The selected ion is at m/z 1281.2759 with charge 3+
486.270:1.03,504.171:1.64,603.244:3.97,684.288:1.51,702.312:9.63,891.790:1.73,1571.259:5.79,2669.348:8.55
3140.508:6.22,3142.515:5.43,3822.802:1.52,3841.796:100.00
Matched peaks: y4+ at 486.270, b4+ at 504.171, b5+ at 603.244, b6+ at 702.312, y29+ at 3140.508, parent+ at 3841.796
Best hit: ENMEVVPEGGSLYNMDVTLIQDGNATVEHNVPVDR
How sure: weak, 60%
Close rivals: -

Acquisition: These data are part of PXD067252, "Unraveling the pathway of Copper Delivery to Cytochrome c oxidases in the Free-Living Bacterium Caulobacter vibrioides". Biological source: Caulobacter vibrioides NA1000. The sample: strain: NA1000; material: whole cells. The peptides result from digestion with trypsin. Measurements were performed with timsTOF Pro as the instrument.